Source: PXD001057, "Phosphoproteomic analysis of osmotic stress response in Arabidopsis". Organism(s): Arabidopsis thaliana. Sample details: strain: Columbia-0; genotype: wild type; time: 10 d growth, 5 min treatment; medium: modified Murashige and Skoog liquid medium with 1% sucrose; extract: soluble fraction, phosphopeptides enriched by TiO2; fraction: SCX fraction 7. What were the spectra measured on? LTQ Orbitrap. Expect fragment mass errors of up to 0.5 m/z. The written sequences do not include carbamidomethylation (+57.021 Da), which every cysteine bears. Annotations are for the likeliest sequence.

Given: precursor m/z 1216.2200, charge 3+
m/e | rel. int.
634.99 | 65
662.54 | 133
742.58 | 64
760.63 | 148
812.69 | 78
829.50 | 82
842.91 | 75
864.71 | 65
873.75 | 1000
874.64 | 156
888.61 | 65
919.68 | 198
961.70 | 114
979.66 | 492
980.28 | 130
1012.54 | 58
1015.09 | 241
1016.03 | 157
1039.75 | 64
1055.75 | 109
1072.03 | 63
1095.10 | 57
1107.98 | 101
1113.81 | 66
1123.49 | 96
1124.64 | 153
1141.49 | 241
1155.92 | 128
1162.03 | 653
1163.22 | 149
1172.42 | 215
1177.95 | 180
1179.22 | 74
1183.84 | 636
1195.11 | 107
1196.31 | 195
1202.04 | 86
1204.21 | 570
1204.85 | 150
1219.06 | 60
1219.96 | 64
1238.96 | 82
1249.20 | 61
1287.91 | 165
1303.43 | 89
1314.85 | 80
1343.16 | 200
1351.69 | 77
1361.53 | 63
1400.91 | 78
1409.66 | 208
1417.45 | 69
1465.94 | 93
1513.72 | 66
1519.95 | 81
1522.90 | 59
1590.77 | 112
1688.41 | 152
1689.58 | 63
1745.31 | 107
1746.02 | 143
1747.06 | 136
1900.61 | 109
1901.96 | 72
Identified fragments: no assignments
Putative peptide: unknown
Measured neutral mass: 3645.638 Da